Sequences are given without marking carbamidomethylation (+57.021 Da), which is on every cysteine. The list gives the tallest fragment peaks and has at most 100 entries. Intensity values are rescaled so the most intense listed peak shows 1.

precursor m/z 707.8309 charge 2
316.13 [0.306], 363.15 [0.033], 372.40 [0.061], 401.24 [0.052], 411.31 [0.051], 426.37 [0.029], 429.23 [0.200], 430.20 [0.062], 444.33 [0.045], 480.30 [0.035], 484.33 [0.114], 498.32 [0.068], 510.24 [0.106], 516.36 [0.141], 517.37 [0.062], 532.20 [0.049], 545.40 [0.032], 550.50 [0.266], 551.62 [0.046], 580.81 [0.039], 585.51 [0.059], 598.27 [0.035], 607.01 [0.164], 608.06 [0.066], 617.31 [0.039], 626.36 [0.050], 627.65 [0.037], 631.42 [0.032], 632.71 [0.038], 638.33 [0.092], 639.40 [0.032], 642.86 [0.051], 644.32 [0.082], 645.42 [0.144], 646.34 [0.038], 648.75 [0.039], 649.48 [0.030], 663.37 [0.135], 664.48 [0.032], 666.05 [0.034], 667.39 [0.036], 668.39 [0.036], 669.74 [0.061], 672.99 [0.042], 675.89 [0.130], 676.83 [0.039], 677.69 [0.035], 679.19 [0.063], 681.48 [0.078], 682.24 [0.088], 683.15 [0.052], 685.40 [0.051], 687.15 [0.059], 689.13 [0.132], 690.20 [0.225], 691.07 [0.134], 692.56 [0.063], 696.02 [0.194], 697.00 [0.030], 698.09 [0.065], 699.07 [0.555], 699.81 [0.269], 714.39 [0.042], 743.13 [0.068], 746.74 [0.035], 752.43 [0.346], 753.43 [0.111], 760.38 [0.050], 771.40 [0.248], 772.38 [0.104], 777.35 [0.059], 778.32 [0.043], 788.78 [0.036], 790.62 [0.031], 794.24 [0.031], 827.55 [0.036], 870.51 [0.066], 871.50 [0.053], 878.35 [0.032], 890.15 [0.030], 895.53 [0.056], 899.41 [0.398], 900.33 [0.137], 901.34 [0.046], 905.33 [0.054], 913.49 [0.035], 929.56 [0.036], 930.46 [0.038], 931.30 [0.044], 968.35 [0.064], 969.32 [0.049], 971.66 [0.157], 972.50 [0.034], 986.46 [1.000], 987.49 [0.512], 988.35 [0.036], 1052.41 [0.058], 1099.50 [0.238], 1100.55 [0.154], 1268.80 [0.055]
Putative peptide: SDILSFNQM[Oxidation]SEK
Confidence: high
Competing matches: nothing close
Chemical formula: C59H95N15O23S
Theoretical neutral mass: 1413.6446 Da
Cleavages seen: 8 of 11
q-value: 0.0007
Stretches of unproven order: S1-D2, S10-K12
Annotated peaks: 986.46 [y8], 699.07 [prec-H2O(2+)], 987.49 [y8 iso1], 899.41 [y7], 752.43 [y6], 316.13 [b3], 699.81 [prec-NH3(2+)], 550.50 [y9(2+)], 1099.50 [y9], 429.23 [b4], 607.01 [y10(2+)], 1100.55 [y9 iso1], 645.42 [b6-H2O], 516.36 [b5], 900.33 [y7 iso1], 663.37 [b6], 753.43 [y6 iso1], 510.24 [y4], 638.33 [y5], 498.32 [b5-H2O], 430.20 [b4 iso1], 517.37 [b5 iso1], 777.35 [b7], 1052.41 [b9], 401.24 [a4], 411.31 [b4-H2O], 760.38 [b7-NH3], 646.34 [b6-H2O iso1], 363.15 [y3], 639.40 [y5 iso1]

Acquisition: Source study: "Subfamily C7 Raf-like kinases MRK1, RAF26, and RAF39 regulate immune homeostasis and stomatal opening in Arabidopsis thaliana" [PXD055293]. The sample comes from Arabidopsis thaliana. The protease used was trypsin. The instrument in this experiment was Orbitrap Fusion. Fragment m/z values are accurate only to about 0.5.